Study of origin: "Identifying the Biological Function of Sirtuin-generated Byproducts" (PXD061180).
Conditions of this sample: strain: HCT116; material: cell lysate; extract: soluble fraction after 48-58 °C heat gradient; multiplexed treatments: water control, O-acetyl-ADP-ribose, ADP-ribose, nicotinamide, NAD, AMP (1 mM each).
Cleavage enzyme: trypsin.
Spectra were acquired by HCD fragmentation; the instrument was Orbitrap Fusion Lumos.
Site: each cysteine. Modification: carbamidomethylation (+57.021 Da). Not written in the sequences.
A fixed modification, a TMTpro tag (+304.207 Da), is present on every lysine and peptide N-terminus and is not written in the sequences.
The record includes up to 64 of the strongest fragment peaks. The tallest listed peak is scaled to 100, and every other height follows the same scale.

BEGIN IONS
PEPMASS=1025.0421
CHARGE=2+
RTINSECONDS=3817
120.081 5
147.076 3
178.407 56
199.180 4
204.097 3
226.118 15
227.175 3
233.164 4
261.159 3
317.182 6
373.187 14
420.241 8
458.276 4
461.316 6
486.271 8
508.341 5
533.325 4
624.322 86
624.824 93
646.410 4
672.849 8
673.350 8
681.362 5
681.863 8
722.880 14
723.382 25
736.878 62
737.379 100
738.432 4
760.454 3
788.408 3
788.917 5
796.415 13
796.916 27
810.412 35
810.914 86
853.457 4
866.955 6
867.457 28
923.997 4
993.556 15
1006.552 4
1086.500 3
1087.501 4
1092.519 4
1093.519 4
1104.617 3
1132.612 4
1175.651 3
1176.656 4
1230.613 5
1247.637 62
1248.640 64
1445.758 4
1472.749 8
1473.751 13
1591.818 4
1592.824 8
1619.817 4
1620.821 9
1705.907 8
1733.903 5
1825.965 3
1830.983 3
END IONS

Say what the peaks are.
y2+ 147.08
y3+ 204.10
y4+ 317.18
b1+ 461.32
b7+ 1132.61
b8+ 1247.64
b8++ 624.32
b9++ 672.85
b10+ 1472.75
b10++ 736.88
b11+ 1619.82
b11++ 810.41
b12++ 866.96
b8-NH3+ 1230.61
a7+ 1104.62
a11+ 1591.82
internal PQF 373.19
internal PQFI 486.27
imm. F 120.08
b8++ iso1 624.82
b9++ iso1 673.35
b10++ iso1 737.38
b8+ iso1 1248.64
b10+ iso1 1473.75

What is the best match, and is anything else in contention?
RPTEICADPQFIIGGA, 99%

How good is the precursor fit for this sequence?
theoretical_mz=1025.0416; error=+0.5 ppm.

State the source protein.
Calpain-2 catalytic subunit (CAPN2, P17655), residues 77 to 92.